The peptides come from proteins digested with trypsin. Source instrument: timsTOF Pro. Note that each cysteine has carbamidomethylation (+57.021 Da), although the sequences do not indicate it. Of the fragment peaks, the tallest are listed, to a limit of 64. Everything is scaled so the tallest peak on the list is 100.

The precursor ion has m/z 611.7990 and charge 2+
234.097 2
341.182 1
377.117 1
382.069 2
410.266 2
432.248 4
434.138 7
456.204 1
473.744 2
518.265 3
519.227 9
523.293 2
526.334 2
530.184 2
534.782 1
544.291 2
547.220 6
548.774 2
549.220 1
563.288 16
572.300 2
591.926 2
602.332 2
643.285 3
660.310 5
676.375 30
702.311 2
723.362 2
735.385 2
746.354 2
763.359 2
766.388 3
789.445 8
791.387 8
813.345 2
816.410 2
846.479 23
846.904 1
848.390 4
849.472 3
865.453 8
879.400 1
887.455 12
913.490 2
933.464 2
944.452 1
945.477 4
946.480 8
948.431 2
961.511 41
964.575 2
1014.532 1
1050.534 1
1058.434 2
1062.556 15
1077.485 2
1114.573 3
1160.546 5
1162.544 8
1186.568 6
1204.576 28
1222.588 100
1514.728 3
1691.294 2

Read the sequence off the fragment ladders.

From precursor m/z 611.7990 and charge 2+, the neutral mass comes to 1221.583 Da.

Beginning at water plus a proton (19.018), read the y ions from the C-terminus:
y ion 432.248: +413.230 = an unassigned stretch
y ion 563.288: +131.040 = M
y ion 676.375: +113.087 = L/I
y ion 789.445: +113.070 = L/I
y ion 846.479: +57.034 = G
y ion 961.511: +115.032 = D
y ion 1062.556: +101.045 = T
Mass difference, last y ion to MH+: 160.03 = C(+57.02)

b ladder from the N-terminus, baseline proton = 1.007:
b ion 377.117: +376.110 = an unassigned stretch
b ion 434.138: +57.021 = G
b ion 547.220: +113.082 = L/I
b ion 660.310: +113.090 = L/I

Together the steps give CTDGLLM{413.230}, with each open stretch written as its mass. Leu and Ile weigh the same, so both are written L.

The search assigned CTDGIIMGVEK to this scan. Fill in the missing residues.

413.230 = GVEK (calculated 413.227)
Calculated mass 1221.573 Da; observed 1221.583 Da.

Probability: 99%
Ions assigned: 377.117 [b3]; 432.248 [y4]; 434.138 [b4]; 519.227 [a5]; 547.220 [b5]; 563.288 [y5]; 660.310 [b6]; 676.375 [y6]; 789.445 [y7]; 846.479 [y8]; 961.511 [y9]; 1062.556 [y10]; 1222.588 [precursor]